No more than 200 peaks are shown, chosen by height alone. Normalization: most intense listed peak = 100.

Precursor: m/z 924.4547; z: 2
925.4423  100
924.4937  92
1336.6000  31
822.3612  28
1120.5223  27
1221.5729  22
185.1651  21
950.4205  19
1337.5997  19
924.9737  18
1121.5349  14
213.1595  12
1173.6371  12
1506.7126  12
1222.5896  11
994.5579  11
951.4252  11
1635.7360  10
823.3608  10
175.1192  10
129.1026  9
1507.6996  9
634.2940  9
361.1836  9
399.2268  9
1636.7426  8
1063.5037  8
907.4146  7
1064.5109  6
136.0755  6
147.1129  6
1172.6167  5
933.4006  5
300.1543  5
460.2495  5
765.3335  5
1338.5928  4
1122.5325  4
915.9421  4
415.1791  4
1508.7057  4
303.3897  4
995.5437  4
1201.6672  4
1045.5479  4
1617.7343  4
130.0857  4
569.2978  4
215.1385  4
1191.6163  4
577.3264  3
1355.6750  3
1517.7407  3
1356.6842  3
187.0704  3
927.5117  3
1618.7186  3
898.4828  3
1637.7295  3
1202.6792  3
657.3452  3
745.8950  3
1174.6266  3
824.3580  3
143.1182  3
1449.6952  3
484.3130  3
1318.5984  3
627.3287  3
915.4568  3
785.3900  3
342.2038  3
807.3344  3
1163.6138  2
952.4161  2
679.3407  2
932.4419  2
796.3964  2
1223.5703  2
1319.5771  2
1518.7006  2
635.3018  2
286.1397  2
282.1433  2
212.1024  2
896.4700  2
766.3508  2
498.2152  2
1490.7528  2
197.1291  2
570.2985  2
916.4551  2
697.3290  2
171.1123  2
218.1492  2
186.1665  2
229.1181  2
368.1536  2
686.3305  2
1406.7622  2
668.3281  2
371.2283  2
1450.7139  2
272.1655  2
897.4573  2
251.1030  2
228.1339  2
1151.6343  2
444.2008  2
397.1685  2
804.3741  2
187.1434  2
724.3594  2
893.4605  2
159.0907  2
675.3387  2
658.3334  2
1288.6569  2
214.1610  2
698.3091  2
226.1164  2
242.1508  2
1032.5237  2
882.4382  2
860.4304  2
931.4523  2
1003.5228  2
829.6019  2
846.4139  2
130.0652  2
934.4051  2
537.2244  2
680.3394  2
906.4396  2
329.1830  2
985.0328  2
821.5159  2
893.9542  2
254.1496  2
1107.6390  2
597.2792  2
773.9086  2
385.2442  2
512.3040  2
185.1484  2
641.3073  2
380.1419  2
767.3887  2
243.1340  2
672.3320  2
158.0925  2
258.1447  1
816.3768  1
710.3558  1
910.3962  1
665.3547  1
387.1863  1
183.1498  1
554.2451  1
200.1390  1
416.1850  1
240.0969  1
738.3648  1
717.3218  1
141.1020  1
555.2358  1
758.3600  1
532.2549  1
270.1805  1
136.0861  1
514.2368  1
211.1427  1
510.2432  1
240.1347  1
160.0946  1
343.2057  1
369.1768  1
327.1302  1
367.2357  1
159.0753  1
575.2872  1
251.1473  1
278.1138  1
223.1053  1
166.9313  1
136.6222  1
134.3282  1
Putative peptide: VIEGLDTGLQGMC(pam)VGER
Reliability: very strong
Competing matches: n/a
Chemical formula: C76H130N22O27S2
Calculated mass: 1846.8917 Da
Explained intensity: 44%
Bond coverage: 14 of 16
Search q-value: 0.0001
Protein: Peptidyl-prolyl cis-trans isomerase FKBP10 (FKBP10, Q96AY3)
Protein positions: 435-451
Protein's organism: Homo sapiens
Order not fixed by the main ion series: V1-I2, G15-E16
Fragment matches:
1336.6000 y12
822.3612 y7
1120.5223 y10
1221.5729 y11
185.1651 a2
950.4205 y8
1337.5997 y12 isotope
1121.5349 y10 isotope
213.1595 b2
1506.7126 y14
951.4252 y8 isotope
1635.7360 y15
823.3608 y7 isotope
175.1192 y1
634.2940 y5
361.1836 y3
399.2268 b4
1636.7426 y15 isotope
1063.5037 y9
1064.5109 y9 isotope
933.4006 y8-NH3
300.1543 int IEG
460.2495 y4
765.3335 y6
1338.5928 y12 2nd isotope
1122.5325 y10 2nd isotope
915.9421 precursor-NH3^2+
1617.7343 y15-H2O
215.1385 int IE-CO
187.0704 int EG
898.4828 b9
824.3580 y7 2nd isotope
143.1182 int GL-CO
1449.6952 y13
484.3130 a5
1318.5984 y12-H2O
627.3287 b6
915.4568 precursor-H2O^2+
785.3900 b8
342.2038 b3
1319.5771 y12-NH3
635.3018 y5 isotope
286.1397 int GLD
282.1433 int IEG-H2O
171.1123 int GL
186.1665 a2 isotope
229.1181 int LD
371.2283 a4
214.1610 b2 isotope
242.1508 int LQ
934.4051 y8-NH3 isotope
512.3040 b5
767.3887 b8-H2O
243.1340 int IE
158.0925 y1-NH3
387.1863 int GLDT
532.2549 y9^2+
343.2057 b3 isotope
159.0753 int TG

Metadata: Sampled organism(s): Homo sapiens. Sample details: material: anti-Flag immunoprecipitate from whole-cell lysate; extract: Flag affinity pull-down, SDS-PAGE gel bands. Cleaved with trypsin. Mass spectrometer Q Exactive HF, fragmentation HCD.